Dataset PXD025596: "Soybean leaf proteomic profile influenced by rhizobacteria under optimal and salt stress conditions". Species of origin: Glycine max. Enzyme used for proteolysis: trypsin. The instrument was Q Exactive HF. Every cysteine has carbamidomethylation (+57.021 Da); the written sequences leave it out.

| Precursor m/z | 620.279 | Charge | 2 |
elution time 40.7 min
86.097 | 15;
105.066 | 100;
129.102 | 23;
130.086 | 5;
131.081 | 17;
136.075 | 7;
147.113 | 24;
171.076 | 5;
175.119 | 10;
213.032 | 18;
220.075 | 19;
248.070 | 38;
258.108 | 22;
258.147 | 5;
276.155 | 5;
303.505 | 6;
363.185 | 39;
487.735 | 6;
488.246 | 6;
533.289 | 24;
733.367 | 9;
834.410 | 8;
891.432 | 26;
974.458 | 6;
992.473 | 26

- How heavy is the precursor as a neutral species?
  1238.543 Da, from (m/z − 1.00728) × 2.

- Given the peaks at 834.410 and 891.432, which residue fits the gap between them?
  It works out to 57.022, which fits glycine (G) (residue mass 57.021).

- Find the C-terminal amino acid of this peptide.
  It is lysine (K).

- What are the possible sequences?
  SCTGTAEGISEK, 99%

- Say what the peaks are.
  86.10 is L/I immonium; 129.10 is y1-H2O; 130.09 is y1-NH3; 147.11 is y1; 220.08 is a2; 248.07 is b2; 258.11 is internal AEG; 258.15 is y2-H2O; 276.16 is y2; 363.19 is y3; 487.74 is y10-H2O^2+; 533.29 is y5; 733.37 is y7; 834.41 is y8; 891.43 is y9; 974.46 is y10-H2O; 992.47 is y10

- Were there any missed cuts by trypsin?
  Zero missed sites.

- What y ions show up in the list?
  y1, y2, y3, y5, y7, y8, y9 and y10.

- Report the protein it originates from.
  NAD(P)-binding domain-containing protein (LOC100802919, A0A0R0HG02), residues 94 to 105.